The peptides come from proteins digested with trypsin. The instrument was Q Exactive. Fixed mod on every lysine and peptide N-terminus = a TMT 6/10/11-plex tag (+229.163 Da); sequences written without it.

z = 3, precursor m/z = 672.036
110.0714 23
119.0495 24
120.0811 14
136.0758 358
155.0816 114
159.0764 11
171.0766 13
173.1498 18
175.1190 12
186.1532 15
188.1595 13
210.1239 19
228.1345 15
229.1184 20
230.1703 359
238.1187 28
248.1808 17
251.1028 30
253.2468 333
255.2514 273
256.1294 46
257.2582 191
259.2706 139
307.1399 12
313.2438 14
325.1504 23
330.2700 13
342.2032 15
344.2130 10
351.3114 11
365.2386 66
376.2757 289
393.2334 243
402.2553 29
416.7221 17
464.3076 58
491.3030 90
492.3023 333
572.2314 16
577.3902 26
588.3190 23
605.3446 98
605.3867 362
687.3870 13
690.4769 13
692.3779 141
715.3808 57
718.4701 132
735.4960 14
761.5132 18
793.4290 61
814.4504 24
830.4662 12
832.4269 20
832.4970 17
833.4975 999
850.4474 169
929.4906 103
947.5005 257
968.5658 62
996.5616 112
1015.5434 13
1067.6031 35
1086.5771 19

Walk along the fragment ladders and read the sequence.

With m/z 672.036 and charge 3+, the precursor has a neutral mass of 2013.086 Da.

y series, read from the C-terminus, starting from water plus a proton (19.018):
y1 376.2757: +357.2579 = K(+229.16)
y2 491.3030: +115.0273 = D
y3 605.3446: +114.0416 = N
y4 692.3779: +87.0333 = S
y5 793.4290: +101.0511 = T
y6 850.4474: +57.0184 = G
y7 947.5005: +97.0531 = P
The gap from the last y ion to the whole peptide (MH+) is 1066.59, which corresponds to a stretch of undetermined residues

Start at 1.007 (a proton) and follow the b series from the N-terminus:
b1 393.2334: +392.2261 = Y with the terminal +229.16
b2 492.3023: +99.0689 = V
b3 605.3867: +113.0844 = L/I
b4 718.4701: +113.0834 = L/I
b5 833.4975: +115.0274 = D
b6 996.5616: +163.0641 = Y
b7 1067.6031: +71.0415 = A

Match: YVLLDYAPGTSNDK, calculated mass 2013.082 Da. The steps do not tell L from I, so the letters chosen there are not shown by the ladders.

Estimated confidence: 99%
Peak annotations:
376.2757: y1
491.3030: y2
605.3446: y3
692.3779: y4
793.4290: y5
850.4474: y6
947.5005: y7
393.2334: b1
492.3023: b2
605.3867: b3
718.4701: b4
833.4975: b5
996.5616: b6
1067.6031: b7
588.3190: y3-NH3
416.7221: y6-H2O^2+
929.4906: y7-H2O
365.2386: a1
464.3076: a2
577.3902: a3
690.4769: a4
968.5658: a6
155.0816: internal PG
159.0764: internal GT
229.1184: internal LD
238.1187: internal PGT-H2O
256.1294: internal PGT
342.2032: internal LLD
572.2314: internal PGTSND
136.0758: imm(Y)
230.1703: cleaved tag